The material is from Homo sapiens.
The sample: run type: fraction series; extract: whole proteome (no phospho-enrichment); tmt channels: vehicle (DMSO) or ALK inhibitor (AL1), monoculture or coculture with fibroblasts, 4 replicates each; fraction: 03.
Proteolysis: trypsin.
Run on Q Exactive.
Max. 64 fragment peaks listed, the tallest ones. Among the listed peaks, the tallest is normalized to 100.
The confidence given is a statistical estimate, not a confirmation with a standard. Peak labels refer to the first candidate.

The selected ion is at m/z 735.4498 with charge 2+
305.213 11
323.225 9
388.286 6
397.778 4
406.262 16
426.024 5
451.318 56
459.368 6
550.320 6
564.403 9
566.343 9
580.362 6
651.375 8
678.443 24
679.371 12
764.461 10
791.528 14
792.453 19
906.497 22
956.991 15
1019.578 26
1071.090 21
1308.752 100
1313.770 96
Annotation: 451.318 y1+ +K(tmtpro), 564.403 y2+ +L, 678.443 y3+ +N, 791.528 y4+ +I, 406.262 b1+ +(tmtpro)-T, 679.371 b3+ +SW, 792.453 b4+ +I, 906.497 b5+ +N, 1019.578 b6+ +L, 651.375 a3+, 764.461 a4+, 305.213 whole tag
Putative peptide: (tmtpro)-TSWINLK(tmtpro) 0.98
Mods: a TMTpro tag on the N-terminus and a TMTpro tag on K7
Elemental formula: C56[13C]14H114N12[15N]4O17
Monoisotopic mass: 1468.8899 Da
Mass error: -3.3 ppm
Explained intensity: 44%
Backbone bonds with an ion: 5 of 6
Taxon: Homo sapiens
Observed mass: 1468.885 Da
Order not shown by the fragments: S2-W3